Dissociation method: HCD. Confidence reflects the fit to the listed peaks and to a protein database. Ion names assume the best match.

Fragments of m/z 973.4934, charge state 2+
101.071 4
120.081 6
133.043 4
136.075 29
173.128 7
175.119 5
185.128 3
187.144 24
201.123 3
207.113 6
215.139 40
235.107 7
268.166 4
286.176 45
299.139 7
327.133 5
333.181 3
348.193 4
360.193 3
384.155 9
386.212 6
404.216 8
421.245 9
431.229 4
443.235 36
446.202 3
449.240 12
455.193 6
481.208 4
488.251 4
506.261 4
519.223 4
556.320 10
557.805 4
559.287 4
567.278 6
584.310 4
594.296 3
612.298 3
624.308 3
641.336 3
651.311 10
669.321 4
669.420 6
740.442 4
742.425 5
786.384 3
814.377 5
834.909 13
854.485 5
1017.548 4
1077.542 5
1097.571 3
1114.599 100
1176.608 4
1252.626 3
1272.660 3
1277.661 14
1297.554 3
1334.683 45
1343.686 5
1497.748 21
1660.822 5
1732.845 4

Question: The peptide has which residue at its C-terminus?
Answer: Arginine (R)

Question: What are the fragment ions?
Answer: 175.119 (y_1 +R) | 386.212 (y_3 +PN) | 443.235 (y_4 +G) | 556.320 (y_5 +I) | 740.442 (y_7 +AL) | 854.485 (y_8 +N) | 1017.548 (y_9 +Y) | 1114.599 (y_10 +P) | 557.805 (y_10(2+)) | 1277.661 (y_11 +Y) | 1334.683 (y_12 +G) | 1497.748 (y_13 +Y) | 1660.822 (y_14 +Y) | 215.139 (b_2 +TL) | 286.176 (b_3 +A) | 449.240 (b_4 +Y) | 612.298 (b_5 +Y) | 669.321 (b_6 +G) | 1097.571 (y_10-17) | 268.166 (b_3-18) | 431.229 (b_4-18) | 594.296 (b_5-18) | 651.311 (b_6-18) | 814.377 (b_7-18) | 187.144 (a_2) | 421.245 (a_4) | 584.310 (a_5) | 185.128 (LA internal) | 207.113 (AY-28 internal) | 235.107 (AY internal) | 299.139 (YY-28 internal) | 327.133 (YY internal) | 348.193 (LAY internal) | 384.155 (YYG internal) | 446.202 (PYNA internal) | 455.193 (AYYG internal) | 481.208 (YGYP internal) | 559.287 (PYNAL internal) | 136.075 (Y immonium)

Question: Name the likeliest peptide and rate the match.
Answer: TLAYYGYPYNALIGPNR
Chance of being right: 0.99
Competing matches: -

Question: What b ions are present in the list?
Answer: b2, b3, b4, b5 and b6.

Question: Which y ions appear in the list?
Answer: y1, y3, y4, y5, y7, y8, y9, y10, y11, y12, y13 and y14.